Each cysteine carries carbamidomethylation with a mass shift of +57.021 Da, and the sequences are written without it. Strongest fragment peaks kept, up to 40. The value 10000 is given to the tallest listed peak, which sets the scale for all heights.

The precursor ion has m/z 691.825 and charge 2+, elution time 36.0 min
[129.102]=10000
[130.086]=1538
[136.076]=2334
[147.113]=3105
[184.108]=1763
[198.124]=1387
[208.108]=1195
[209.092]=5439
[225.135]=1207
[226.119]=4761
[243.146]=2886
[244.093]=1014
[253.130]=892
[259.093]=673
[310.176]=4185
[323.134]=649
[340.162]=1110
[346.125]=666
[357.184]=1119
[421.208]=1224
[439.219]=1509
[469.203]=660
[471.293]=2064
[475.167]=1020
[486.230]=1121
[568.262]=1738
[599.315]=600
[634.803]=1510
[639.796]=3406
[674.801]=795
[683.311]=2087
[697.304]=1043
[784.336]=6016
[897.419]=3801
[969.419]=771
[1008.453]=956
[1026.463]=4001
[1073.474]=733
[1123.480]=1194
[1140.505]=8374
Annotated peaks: y1 at 147.113, y2 at 310.176, y3 at 439.219, y4 at 568.262, y5 at 697.304, y6 at 784.336, y7 at 897.419, y8 at 1026.463, y9 at 1140.505, y10^2 at 634.803, b2 at 243.146, b4 at 486.230, b5 at 599.315, b9 at 1073.474, y1-H2O at 129.102, y1-NH3 at 130.086, y3-H2O at 421.208, y8-H2O at 1008.453, y9-NH3 at 1123.480, b2-H2O at 225.135, b2-NH3 at 226.119, b3-NH3 at 340.162, b4-NH3 at 469.203, precursor-NH3^2 at 683.311, int(NE) at 244.093, int(EE) at 259.093, int(SEE) at 346.125, int(SEEE) at 475.167, imm Y at 136.076
Candidate: NKNEISEEEYK
Estimated confidence: 99%
Competing matches: n/a
Elemental formula: C58H91N15O24
Theoretical neutral mass: 1381.6361 Da
Matched intensity: 78%
Cleavages seen: 10 of 10
Order not fixed by the main ion series: none

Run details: Proteolysis was carried out with trypsin. The peptide ions were fragmented by HCD; the mass spectrometer was Orbitrap Exploris 480.